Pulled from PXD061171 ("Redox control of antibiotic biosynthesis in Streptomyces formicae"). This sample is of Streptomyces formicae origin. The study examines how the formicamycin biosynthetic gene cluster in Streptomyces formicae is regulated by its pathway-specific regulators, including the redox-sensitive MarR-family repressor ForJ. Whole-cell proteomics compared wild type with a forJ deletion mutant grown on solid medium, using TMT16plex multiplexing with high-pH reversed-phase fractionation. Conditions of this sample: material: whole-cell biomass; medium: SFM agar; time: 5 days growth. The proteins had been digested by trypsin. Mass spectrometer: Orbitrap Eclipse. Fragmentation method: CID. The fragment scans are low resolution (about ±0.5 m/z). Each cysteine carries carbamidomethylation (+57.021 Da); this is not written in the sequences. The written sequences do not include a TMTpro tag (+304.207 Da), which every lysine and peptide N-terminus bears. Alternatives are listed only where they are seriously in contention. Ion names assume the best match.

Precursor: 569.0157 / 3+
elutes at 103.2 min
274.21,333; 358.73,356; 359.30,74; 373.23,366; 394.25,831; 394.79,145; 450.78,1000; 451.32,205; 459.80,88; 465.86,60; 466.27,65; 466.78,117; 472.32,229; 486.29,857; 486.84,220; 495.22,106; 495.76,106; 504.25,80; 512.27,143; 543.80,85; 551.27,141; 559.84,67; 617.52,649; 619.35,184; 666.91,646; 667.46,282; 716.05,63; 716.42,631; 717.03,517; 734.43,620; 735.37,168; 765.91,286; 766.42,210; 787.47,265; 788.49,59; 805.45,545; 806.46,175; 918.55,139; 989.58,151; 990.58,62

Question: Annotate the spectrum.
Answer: 274.21 is y2 +VR, 373.23 is y3 +V, 472.32 is y4 +V, 619.35 is y5 +F, 734.43 is y6 +D, 805.45 is y7 +A, 918.55 is y8 +L, 459.80 is y8++, 989.58 is y9 +A, 495.76 is y9++, 504.25 is b2 +AQ, 787.47 is b5 +LVA, 450.78 is b6++ +L, 543.80 is b8++ +AD, 617.52 is b9++ +F, 666.91 is b10++ +V, 765.91 is b12++ +VV, 358.73 is b4++ or y6-H2O++, 394.25 is b5++ or y7-H2O++, 486.29 is b7++ or b2-H2O, 716.42 is b4 or b11++, 735.37 is y6 iso1, 788.49 is b5 iso1, 806.46 is y7 iso1, 990.58 is y9 iso1

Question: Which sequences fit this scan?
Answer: AQLVALADFVVVR
Reliability: 99%

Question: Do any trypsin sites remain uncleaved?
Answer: The peptide contains none.